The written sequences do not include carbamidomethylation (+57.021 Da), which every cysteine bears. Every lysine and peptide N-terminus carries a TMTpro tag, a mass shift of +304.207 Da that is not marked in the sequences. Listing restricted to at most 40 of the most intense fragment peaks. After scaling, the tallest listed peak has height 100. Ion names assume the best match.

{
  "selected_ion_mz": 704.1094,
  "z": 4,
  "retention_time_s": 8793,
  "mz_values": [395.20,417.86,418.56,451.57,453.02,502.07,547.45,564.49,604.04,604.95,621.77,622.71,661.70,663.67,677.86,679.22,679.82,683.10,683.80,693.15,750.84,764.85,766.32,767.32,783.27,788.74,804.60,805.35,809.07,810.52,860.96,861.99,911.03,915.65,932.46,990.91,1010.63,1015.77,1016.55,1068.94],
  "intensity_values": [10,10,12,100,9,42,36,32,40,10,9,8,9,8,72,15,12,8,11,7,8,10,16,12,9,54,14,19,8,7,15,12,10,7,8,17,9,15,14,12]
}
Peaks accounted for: 418.56 = b(1) | 451.57 = y(1) | 547.45 = b(6)++ or y(2)-NH3 | 564.49 = y(2) | 604.04 = b(7)++ | 766.32 = y(4) | 804.60 = y(11)++ | 860.96 = y(12)++ | 990.91 = y(14)++ | 1015.77 = b(14)-H2O++
Likeliest peptide: LQQCCVLFDFMDSVSDLK
Estimated confidence: strong
PTMs: only the fixed ones
Molecular formula: C111[13C]14H199N25[15N]4O37S3
Precursor mass error: -0.4 ppm
Explained intensity: 41%
Backbone bonds with an ion: 7 of 17
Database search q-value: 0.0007
Species: Mus musculus

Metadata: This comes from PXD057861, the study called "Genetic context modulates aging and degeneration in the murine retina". The origin of the sample is Mus musculus. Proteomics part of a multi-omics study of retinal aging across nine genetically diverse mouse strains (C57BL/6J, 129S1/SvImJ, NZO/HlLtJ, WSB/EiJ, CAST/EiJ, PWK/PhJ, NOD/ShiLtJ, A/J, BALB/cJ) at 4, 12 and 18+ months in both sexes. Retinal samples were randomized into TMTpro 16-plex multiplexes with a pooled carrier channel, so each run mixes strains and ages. The sample: material: retina; mixed conditions: nine mouse strains at 4, 12 and 18 months, both sexes, plus pooled carrier channel. For digestion, trypsin was used. These are CID spectra acquired on Orbitrap Eclipse. MS2 resolution: low (0.5 m/z tolerance).